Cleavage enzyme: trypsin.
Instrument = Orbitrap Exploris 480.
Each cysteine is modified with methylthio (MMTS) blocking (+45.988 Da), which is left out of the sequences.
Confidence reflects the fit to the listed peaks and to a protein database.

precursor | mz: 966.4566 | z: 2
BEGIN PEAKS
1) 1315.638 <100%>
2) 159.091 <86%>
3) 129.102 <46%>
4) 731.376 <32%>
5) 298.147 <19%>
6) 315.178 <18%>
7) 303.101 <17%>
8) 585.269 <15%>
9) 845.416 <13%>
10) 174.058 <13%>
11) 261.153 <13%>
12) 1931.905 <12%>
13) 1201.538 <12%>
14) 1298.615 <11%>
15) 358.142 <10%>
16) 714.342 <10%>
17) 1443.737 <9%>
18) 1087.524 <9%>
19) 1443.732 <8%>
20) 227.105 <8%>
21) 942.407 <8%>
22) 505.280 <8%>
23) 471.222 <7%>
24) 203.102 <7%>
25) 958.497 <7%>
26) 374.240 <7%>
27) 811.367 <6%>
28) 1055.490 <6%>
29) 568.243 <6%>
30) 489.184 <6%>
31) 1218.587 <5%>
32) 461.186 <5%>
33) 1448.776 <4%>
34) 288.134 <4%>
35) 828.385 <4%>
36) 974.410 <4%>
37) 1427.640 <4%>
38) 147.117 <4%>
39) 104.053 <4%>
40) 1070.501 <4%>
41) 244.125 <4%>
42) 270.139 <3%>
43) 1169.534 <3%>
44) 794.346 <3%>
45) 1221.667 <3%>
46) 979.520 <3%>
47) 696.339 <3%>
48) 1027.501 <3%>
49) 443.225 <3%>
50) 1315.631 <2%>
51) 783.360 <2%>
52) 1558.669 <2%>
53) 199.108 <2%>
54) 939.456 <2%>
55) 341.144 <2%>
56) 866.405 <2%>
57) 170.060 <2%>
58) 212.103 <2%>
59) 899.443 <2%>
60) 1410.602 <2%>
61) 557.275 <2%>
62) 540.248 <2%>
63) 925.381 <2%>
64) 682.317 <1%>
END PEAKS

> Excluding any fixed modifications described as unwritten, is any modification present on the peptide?
Yes, report acetylation on the N-terminus.

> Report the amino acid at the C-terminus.
Residue: lysine (K).

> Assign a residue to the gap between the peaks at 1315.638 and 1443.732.
The peaks are 128.094 apart, matching lysine (K) with residue mass 128.095.

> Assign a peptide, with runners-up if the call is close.
[Acetyl]-MEWKPMEINPEMLNK
Posterior probability: 0.99

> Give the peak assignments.
104.053 imm(M), 129.102 y1-H2O, 159.091 imm(W), 174.058 b1, 212.103 int NP, 261.153 y2, 303.101 b2, 341.144 int NPE, 358.142 int PME, 374.240 y3, 461.186 a3, 489.184 b3, 505.280 y4, 585.269 int PMEIN, 731.376 y6, 828.385 y7-NH3, 845.416 y7, 958.497 y8, 974.410 b7, 1201.538 b9, 1218.587 y10, 1315.638 y11, 1410.602 b11-NH3, 1427.640 b11, 1443.732 y12, 1558.669 b12, 1931.905 parent

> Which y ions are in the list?
y2, y3, y4, y6, y7, y8, y10, y11 and y12.

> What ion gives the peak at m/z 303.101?
What appears at m/z 303.101 is b2, namely the first 2 residues (ME), charge 1+.